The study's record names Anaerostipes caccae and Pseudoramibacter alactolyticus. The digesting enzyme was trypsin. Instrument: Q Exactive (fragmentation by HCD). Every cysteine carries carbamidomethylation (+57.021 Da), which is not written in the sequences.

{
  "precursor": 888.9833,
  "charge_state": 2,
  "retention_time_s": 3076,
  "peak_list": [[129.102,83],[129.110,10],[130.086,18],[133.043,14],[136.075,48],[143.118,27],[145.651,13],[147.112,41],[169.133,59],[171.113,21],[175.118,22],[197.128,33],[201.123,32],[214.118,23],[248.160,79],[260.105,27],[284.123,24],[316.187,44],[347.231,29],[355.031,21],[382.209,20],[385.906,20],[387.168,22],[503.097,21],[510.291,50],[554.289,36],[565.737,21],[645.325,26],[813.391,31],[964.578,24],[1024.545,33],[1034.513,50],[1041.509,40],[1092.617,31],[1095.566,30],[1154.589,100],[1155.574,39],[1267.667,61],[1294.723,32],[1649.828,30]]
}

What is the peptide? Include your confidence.
  KPDAAAMQDLLIYVTK (almost certain)

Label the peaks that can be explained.
129.102: y1-H2O
130.086: y1-NH3
136.075: Y immonium
147.112: y1
201.123: VT internal
214.118: AAA internal
248.160: y2
260.105: MQ internal
284.123: PDA internal
347.231: y3
510.291: y4
554.289: b6
813.391: b8
964.578: y8
1041.509: b10
1092.617: y9
1154.589: b11
1267.667: b12
1294.723: y11

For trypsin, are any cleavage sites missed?
No site was missed.

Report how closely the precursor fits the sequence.
A theoretical m/z of 888.9819 puts the error at +1.6 ppm.